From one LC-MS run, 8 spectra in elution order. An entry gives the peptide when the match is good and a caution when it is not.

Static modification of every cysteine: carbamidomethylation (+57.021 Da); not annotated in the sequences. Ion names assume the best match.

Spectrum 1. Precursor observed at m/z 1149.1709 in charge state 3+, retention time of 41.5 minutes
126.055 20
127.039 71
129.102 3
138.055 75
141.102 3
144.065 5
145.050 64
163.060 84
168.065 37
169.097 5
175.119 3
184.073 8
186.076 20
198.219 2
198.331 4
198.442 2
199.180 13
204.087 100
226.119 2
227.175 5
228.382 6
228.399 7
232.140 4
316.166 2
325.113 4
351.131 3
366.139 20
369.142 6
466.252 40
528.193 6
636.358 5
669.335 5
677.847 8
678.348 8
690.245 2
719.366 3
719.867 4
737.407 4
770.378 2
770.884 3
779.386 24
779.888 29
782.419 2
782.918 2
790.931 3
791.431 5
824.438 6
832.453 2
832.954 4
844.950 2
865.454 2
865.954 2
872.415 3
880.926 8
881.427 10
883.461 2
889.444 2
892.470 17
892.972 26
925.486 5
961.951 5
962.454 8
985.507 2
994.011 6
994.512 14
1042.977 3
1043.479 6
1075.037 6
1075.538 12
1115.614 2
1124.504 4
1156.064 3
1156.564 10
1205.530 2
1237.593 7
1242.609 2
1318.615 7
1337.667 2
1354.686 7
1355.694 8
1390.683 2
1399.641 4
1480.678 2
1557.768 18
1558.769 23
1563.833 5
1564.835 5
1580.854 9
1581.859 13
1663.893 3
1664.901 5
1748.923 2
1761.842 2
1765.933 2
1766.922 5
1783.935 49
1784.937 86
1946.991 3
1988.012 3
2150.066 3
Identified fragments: HexNAc 204.087 | Y1 iso1 1784.937 | HexNAc fragment 138.055 | Y1 1783.935 | y4 466.252 | HexNAc-2H2O 168.065 | Y1^2 iso1 892.972 | HexNAc-H2O 186.076 | HexHexNAc 366.139 | Y1^2 892.470 | Y2^2 iso1 994.512 | Y0 iso1 1581.859 | a2 199.180 | Y3^2 iso1 1075.538 | Y0 1580.854 | y13^2 iso1 678.348 | y13^2 677.847 | y13 iso1 1355.694 | y13 1354.686 | Hex2HexNAc 528.193 | Y2^2 994.011 | Y3^2 1075.037 | y8 824.438 | y13-NH3^2 669.335 | y6 636.358 | y9 925.486 | HexNAc fragment 144.065 | b2 227.175 | Y0^2 iso1 791.431 | y2 232.140 | y7 737.407 | Y4^2 1156.064 | y1 175.119 | Y0^2 790.931 | internal PAF 316.166 | y13-NH3 1337.667 | b11 1115.614 | b10-NH3 985.507
Candidate peptides:
#1 LLPAFN[Glycan:HexNAc2Hex9]TSTGIPHGR | 90%
Modifications: an N-glycan of composition HexNAc2Hex9 on N6 | Calculated mass: 3444.4812 Da | Cleavages seen: 8 of 14

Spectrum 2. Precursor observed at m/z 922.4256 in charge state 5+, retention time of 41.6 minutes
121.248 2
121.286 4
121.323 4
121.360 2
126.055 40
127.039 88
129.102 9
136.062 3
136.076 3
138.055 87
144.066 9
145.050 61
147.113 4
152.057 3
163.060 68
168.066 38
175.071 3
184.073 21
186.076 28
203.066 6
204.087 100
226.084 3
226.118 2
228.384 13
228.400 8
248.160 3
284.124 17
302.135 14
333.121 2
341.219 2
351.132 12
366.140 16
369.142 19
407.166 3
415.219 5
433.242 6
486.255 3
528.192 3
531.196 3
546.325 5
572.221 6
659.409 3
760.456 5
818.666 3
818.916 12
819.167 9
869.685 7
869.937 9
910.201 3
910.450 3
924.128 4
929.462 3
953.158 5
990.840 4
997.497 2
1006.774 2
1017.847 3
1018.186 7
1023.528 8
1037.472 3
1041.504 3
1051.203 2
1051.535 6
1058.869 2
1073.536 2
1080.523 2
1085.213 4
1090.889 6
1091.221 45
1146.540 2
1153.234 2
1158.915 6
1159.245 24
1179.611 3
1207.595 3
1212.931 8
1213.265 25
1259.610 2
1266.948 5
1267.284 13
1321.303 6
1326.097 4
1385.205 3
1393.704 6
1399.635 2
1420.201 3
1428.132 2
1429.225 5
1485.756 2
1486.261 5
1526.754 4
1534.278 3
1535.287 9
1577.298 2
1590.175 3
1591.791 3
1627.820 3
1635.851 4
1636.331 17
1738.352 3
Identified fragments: HexNAc 204.087 | HexNAc fragment 138.055 | HexNAc-2H2O 168.066 | HexNAc-H2O 186.076 | b3-H2O 284.124 | HexHexNAc 366.140 | b3 302.135 | y1-H2O 129.102 | HexNAc fragment 144.066 | y4 433.242 | Y1^3 1090.889 | b2 203.066 | b4 415.219 | y5 546.325 | y7 760.456 | y1 147.113 | Hex2HexNAc 528.192 | y2 248.160 | imm(Y) 136.076 | b5 486.255 | a2 175.071 | Y0^2 1534.278 | y6 659.409 | internal IIN 341.219 | b12 1259.610
Candidate peptides:
#1 DSVIASSNDKEIHETYYKNITIINATK + an N-glycan of composition HexNAc2Hex7 (+1540.529 Da) (site open) | 90%

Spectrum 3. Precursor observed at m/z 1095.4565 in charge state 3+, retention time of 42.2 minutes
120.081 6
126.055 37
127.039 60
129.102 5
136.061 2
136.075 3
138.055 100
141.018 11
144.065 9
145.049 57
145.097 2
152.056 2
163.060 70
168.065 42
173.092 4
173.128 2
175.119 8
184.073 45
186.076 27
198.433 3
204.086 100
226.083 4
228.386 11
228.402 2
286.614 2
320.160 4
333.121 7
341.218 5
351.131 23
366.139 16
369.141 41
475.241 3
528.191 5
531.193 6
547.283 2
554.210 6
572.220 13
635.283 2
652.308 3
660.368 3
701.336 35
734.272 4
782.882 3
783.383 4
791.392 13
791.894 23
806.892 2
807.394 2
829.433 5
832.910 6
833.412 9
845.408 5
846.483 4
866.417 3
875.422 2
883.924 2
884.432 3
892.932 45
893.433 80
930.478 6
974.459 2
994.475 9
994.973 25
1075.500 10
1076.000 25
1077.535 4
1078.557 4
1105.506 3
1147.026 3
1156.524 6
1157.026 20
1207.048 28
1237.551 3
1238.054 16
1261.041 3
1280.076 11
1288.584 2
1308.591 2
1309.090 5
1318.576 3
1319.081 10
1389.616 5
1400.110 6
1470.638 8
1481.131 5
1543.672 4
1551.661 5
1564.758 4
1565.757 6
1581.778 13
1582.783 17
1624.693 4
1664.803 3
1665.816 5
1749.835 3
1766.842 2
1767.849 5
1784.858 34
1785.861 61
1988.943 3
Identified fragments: HexNAc fragment 138.055 | HexNAc 204.086 | Y1^2 iso1 893.433 | Y1 iso1 1785.861 | Y1^2 892.932 | HexNAc-2H2O 168.065 | y5 701.336 | Y1 1784.858 | HexNAc-H2O 186.076 | Y3^2 iso1 1076.000 | Y0^2 iso1 791.894 | Y0 iso1 1582.783 | HexHexNAc 366.139 | Y0^2 791.392 | Y0 1581.778 | Y3^2 1075.500 | Y2^2 994.475 | HexNAc fragment 144.065 | y1 175.119 | imm(F) 120.081 | Y4^2 1156.524 | y7 930.478 | y6 829.433 | Hex2HexNAc 528.191 | b2 173.092 | b3 320.160 | Y5^2 1237.551 | y3 475.241 | b6 652.308 | a2 145.097 | b6-NH3 635.283
Candidate peptides:
#1 TAFAN[Glycan:HexNAc2Hex8]FTKPENWR | 90%
Modifications: an N-glycan of composition HexNAc2Hex8 on N5 | Calculated mass: 3283.3549 Da | Cleavages seen: 7 of 12

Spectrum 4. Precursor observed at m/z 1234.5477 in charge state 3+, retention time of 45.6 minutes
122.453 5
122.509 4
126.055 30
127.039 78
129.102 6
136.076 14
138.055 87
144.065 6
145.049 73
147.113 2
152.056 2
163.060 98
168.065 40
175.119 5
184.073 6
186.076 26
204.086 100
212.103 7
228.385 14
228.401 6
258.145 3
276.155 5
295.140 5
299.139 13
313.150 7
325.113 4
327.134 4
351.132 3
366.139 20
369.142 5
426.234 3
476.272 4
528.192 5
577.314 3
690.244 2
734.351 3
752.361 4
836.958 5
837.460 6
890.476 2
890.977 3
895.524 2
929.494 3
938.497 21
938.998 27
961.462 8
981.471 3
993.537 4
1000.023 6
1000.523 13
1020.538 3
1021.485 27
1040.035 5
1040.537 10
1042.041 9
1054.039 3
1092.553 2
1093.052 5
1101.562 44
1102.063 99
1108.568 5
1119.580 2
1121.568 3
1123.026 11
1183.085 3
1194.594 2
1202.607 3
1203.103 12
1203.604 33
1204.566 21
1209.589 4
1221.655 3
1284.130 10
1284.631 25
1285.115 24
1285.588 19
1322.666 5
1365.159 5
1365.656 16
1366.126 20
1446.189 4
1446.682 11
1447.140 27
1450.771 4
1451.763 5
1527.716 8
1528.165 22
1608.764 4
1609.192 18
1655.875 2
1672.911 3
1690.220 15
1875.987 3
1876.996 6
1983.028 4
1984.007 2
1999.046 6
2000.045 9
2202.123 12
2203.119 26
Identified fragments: HexNAc 204.086 | HexNAc fragment 138.055 | HexNAc-2H2O 168.065 | Y2^2 iso1 1203.604 | Y1 iso1 2203.119 | HexNAc-H2O 186.076 | Y3^2 iso1 1284.631 | HexHexNAc 366.139 | imm(Y) 136.076 | a2 299.139 | Y0^2 iso1 1000.523 | Y1 2202.123 | Y2^2 1203.103 | Y5^2 iso1 1446.682 | Y3^2 1284.130 | Y0 iso1 2000.045 | internal PNT 313.150 | Y0^2 1000.023 | HexNAc fragment 144.065 | Y0 1999.046 | y15^2 iso1 837.460 | y1-H2O 129.102 | Y4^2 1365.159 | Hex2HexNAc 528.192 | b9 1108.568 | y15^2 836.958 | y2 276.155 | internal PNT-H2O 295.140 | b6 752.361 | b2 327.134 | b8 993.537 | Y5^2 1446.189 | y4 476.272 | b6-H2O 734.351 | y15 1672.911 | b10 1221.655 | internal PNTI 426.234 | y5 577.314 | y2-H2O 258.145 | y1 147.113 | y15-NH3 1655.875 | y10 1119.580
Candidate peptides:
#1 YYPNTIKLDISN[Glycan:HexNAc2Hex8]TSIEK | 90%
Modifications: an N-glycan of composition HexNAc2Hex8 on N12 | Calculated mass: 3700.6123 Da | Cleavages seen: 10 of 16

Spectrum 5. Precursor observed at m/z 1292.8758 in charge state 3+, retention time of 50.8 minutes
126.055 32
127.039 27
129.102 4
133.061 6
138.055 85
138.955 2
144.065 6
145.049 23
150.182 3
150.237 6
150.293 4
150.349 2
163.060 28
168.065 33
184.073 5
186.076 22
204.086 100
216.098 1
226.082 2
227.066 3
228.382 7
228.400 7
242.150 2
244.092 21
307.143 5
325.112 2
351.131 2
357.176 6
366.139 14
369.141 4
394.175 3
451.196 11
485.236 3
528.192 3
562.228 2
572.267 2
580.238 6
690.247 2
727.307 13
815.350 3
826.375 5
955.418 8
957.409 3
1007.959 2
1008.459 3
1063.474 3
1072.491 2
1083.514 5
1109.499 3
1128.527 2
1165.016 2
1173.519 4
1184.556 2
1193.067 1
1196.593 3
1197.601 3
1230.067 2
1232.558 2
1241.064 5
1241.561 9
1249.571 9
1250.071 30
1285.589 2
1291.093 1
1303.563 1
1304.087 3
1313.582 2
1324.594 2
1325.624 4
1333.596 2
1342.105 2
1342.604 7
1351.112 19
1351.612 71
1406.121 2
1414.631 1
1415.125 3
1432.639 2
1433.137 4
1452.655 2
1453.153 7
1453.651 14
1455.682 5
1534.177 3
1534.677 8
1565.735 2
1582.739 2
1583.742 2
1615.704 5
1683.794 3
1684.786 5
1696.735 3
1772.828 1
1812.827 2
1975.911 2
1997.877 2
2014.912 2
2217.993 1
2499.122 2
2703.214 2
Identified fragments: HexNAc 204.086 | HexNAc fragment 138.055 | HexNAc-2H2O 168.065 | HexNAc-H2O 186.076 | b2 244.092 | Y1^2 1351.112 | HexHexNAc 366.139 | Y2^2 iso2 1453.651 | y6 727.307 | y4 451.196 | Y0^2 1249.571 | y8 955.418 | Y2^2 iso1 1453.153 | y5 580.238 | HexNAc fragment 144.065 | b3 357.176 | y7 826.375 | y9 1083.514 | y2 307.143 | y14 iso1 1684.786 | y1-H2O 129.102 | y10 iso1 1197.601 | y10 1196.593 | b2-NH3 227.066 | Hex2HexNAc 528.192 | y14 1683.794 | b7 815.350 | b4 485.236 | y3 394.175 | b5 572.267 | y13 iso1 1583.742 | Y2^2 1452.655 | b2-H2O 226.082 | y15 1812.827 | internal QL 242.150 | y13 1582.739 | y5-H2O 562.228 | a2 216.098
Candidate peptides:
#1 DQLQSN[Glycan:HexNAc2Hex6]ETQEELKEVFEGSCK | 90%
Modifications: an N-glycan of composition HexNAc2Hex6 on N6 | Calculated mass: 3875.6036 Da | Cleavages seen: 16 of 20

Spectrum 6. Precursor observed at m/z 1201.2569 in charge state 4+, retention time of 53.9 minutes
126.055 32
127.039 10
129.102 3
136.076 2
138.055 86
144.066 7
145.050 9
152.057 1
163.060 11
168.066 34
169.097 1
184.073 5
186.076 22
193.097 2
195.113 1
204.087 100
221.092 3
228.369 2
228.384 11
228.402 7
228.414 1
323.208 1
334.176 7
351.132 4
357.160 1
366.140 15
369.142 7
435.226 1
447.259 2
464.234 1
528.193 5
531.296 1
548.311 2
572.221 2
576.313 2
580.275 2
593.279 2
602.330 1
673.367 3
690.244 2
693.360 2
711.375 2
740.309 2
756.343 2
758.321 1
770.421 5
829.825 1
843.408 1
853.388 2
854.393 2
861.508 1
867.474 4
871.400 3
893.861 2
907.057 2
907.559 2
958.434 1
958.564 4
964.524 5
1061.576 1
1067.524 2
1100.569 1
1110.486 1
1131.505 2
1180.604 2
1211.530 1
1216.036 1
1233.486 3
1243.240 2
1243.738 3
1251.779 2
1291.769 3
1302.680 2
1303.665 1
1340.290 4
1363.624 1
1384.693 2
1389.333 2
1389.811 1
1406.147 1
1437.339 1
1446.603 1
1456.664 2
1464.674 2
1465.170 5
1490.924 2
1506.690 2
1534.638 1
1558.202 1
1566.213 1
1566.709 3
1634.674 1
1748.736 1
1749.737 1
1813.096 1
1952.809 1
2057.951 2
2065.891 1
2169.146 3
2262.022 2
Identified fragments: HexNAc 204.087 | HexNAc fragment 138.055 | HexNAc-2H2O 168.066 | HexNAc-H2O 186.076 | HexHexNAc 366.140 | b3 334.176 | HexNAc fragment 144.066 | Y1^2 iso1 1465.170 | Hex2HexNAc 528.193 | Y2^2 iso1 1566.709 | b2 221.092 | y1-H2O 129.102 | b7 871.400 | b6-H2O 693.360 | b4 447.259 | imm(Y) 136.076 | b6 711.375 | b5 548.311 | Y1^2 1464.674 | b9 1067.524 | b7-H2O iso1 854.393 | a2 193.097 | b7-H2O 853.388 | b10 1180.604 | y19-NH3^2 1131.505 | Y2^2 1566.213 | internal CPV 357.160 | a7 843.408
Candidate peptides:
#1 GYLITYCPVLNTSNVCDTTYENK plus an N-glycan near 2077 Da; its composition is open | 90%

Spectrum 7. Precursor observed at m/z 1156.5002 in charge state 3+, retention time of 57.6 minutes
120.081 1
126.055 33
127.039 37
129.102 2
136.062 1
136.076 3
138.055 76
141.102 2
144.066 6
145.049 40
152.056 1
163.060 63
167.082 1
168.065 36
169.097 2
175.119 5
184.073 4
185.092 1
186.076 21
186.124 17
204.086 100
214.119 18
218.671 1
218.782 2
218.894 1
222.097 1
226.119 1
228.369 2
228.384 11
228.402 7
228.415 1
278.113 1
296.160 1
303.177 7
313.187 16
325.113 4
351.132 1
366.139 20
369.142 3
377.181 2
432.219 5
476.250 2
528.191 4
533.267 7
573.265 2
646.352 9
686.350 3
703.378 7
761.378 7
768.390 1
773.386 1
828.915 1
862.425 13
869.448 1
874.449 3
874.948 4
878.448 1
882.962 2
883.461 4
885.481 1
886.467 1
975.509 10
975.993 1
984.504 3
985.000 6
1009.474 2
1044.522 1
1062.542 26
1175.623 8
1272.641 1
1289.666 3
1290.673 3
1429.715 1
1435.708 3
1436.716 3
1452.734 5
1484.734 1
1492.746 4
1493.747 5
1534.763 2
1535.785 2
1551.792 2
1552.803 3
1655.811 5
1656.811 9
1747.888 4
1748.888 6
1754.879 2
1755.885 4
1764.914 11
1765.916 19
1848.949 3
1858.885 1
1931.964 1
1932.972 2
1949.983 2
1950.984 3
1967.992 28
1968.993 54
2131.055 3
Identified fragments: HexNAc 204.086 | HexNAc fragment 138.055 | Y1 iso1 1968.993 | HexNAc-2H2O 168.065 | Y1 1967.992 | y9 1062.542 | HexNAc-H2O 186.076 | HexHexNAc 366.139 | Y0 iso1 1765.916 | b2 214.119 | a2 186.124 | b3 313.187 | y7 862.425 | Y0 1764.914 | y8 975.509 | y5 646.352 | y10 1175.623 | y6 761.378 | b6 703.378 | y4 533.267 | y2 303.177 | HexNAc fragment 144.066 | Y1^2 iso1 985.000 | y3 432.219 | y12 1452.734 | y1 175.119 | Hex2HexNAc 528.191 | Y0^2 iso1 883.461 | y12-NH3 iso1 1436.716 | b6-NH3 686.350 | y12-NH3 1435.708 | y11 iso1 1290.673 | y11 1289.666 | y13 iso1 1552.803 | imm(Y) 136.076 | Y1^2 984.504 | b4 476.250 | b5-NH3 573.265 | Y0^2 882.962 | y13 1551.792 | internal VYN 377.181 | y13-NH3 1534.763 | b7-NH3 773.386 | b8-H2O 885.481 | y9-H2O 1044.522 | b8-NH3 886.467 | internal YN 278.113 | y11-NH3 1272.641 | b3-NH3 296.160
Candidate peptides:
#1 NVVYN[Glycan:HexNAc2Hex8]LSLTDLTEQR | 90%
Modifications: an N-glycan of composition HexNAc2Hex8 on N5 | Calculated mass: 3466.4867 Da | Cleavages seen: 13 of 14

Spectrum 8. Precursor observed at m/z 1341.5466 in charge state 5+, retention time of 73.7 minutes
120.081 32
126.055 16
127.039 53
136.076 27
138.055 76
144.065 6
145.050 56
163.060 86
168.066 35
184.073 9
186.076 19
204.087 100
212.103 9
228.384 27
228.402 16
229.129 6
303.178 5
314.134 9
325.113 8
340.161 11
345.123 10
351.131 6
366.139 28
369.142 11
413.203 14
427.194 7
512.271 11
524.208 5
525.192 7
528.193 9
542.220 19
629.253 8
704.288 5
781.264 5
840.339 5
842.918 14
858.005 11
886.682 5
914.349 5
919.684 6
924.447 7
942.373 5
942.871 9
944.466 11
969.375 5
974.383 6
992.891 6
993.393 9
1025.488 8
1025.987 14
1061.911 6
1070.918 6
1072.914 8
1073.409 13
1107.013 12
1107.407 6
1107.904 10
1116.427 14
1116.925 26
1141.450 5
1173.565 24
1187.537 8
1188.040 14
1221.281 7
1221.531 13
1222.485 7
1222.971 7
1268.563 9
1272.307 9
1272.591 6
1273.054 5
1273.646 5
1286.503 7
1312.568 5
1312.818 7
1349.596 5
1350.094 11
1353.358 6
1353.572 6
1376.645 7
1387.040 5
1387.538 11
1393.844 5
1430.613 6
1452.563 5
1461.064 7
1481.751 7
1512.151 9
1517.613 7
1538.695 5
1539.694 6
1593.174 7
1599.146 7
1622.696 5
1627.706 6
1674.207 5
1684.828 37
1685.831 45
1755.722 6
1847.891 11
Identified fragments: nothing assigned
Candidate peptides: unidentified

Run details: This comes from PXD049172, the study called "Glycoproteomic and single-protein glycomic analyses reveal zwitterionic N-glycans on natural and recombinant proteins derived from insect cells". Species in the dataset: Spodoptera frugiperda and Trichoplusia ni. The sample: strain: Sf9; material: whole cell lysate; medium: IPL-41 medium without additives; time: 4 days; extract: tryptic glycopeptides, IP-HILIC enriched; fraction: IP-HILIC fraction 35. Peptides were produced with trypsin as the protease. Note that the instrument was Orbitrap Exploris 480.